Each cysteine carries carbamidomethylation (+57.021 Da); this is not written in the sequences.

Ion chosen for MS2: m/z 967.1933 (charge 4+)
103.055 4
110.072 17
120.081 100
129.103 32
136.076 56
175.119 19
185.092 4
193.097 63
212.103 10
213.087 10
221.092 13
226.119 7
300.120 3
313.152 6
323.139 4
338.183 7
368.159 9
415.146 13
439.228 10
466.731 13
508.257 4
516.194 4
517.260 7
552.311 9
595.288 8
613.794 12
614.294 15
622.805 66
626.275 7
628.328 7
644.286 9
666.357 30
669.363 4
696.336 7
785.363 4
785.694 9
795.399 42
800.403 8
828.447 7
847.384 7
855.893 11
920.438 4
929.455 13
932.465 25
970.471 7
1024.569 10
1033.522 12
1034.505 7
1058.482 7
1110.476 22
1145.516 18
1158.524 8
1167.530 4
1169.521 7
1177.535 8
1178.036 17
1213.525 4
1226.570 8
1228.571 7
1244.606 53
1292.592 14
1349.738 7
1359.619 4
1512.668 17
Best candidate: GYFSEEMNRVLADPSDDTKGFFDPNTHENLTYR (almost certain, 99%)
Modifications: none | Mass error: +3.0 ppm | Bond coverage: 17 of 32 | Organism: Homo sapiens
Ions assigned: [(110.072, "imm. H"), (120.081, "imm. F"), (136.076, "imm. Y"), (175.119, "y1"), (185.092, "internal-PS"), (193.097, "a2"), (212.103, "internal-PN"), (213.087, "internal-DP"), (221.092, "b2"), (300.120, "internal-DPS"), (313.152, "internal-PNT"), (338.183, "y2"), (368.159, "b3"), (415.146, "internal-DPSD"), (439.228, "y3"), (466.731, "y7++"), (508.257, "y8-H2O++"), (516.194, "internal-PSDDT"), (517.260, "y8++"), (552.311, "y4"), (613.794, "y10-H2O++"), (614.294, "y10-NH3++"), (622.805, "y10++"), (644.286, "internal-PSDDTK"), (666.357, "y5"), (785.363, "y20+++"), (785.694, "y20+++ iso1"), (795.399, "y6"), (847.384, "y22+++"), (855.893, "y14++"), (932.465, "y7"), (970.471, "y16++"), (1033.522, "y8"), (1177.535, "y20++"), (1178.036, "y20++ iso1"), (1213.525, "b10"), (1226.570, "y10-H2O"), (1244.606, "y10"), (1359.619, "y11"), (1512.668, "b13")]

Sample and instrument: Sample from Homo sapiens. Experimental condition: material: primary fibroblasts; treatment: untreated control; extract: nuclear protein fraction; method: LC-MS/MS Q Exactive, data-dependent, label-free. Enzyme: trypsin. Note that fragmentation was by HCD.